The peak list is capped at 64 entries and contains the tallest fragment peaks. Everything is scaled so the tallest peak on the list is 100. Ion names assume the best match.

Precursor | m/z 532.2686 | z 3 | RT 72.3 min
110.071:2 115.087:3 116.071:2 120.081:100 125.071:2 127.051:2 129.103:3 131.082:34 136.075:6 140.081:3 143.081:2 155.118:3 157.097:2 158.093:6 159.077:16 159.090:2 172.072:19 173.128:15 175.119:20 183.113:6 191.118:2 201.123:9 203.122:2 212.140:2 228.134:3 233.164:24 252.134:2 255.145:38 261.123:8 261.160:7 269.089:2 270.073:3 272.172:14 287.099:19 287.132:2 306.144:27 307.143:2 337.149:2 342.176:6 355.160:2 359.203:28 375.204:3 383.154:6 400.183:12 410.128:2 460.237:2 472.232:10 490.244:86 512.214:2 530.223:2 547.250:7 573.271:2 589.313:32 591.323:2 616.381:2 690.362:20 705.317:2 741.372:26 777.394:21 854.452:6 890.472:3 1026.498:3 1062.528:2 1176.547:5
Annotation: y1 +R at 175.119 | y2 +P at 272.172 | y3 +S at 359.203 | y4 +M at 490.244 | y5 +V at 589.313 | y6 +T at 690.362 | y7 +S at 777.394 | y8 +L at 890.472 | y10 +GD at 1062.528 | b2 +SA at 159.077 | b3 +F at 306.144 | b7 at 705.317 | y1-NH3 at 158.093 | y2-NH3 at 255.145 | y3-NH3 at 342.176 | y4-H2O at 472.232 | b6-NH3 at 573.271 | a2 at 131.082 | internal NG at 172.072 | internal LS-CO at 173.128 | internal LS-H2O at 183.113 | internal LS at 201.123 | internal IN at 228.134 | internal FI-CO at 233.164 | internal FI at 261.160 | internal NGD at 287.099 | internal FIN at 375.204 | internal INGD at 400.183 | F immonium at 120.081
First choice: SAFINGDLSTVMSPR
Assignment confidence: secure, 99%
Elemental formula: C68H111N19O23S
Calculated monoisotopic mass: 1593.7821 Da
Cleavages seen: 11 of 14
Residues whose order the peaks leave open: S1-A2, I4-N5, G6-D7

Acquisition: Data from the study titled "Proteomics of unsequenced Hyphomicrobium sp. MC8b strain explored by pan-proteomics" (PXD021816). The sample was taken from Hyphomicrobium sp. MC8b. Differential label-free shotgun proteomics of the unsequenced dichloromethane-degrading bacterium Hyphomicrobium sp. MC8b grown with dichloromethane or methanol as sole carbon source (five biological replicates each in the study), searched against a pan-proteome database of 13 Hyphomicrobium genomes. The aim was to identify proteins needed for dichloromethane degradation, notably the DcmA dehalogenase. The digestion used trypsin. Run on Q Exactive HF.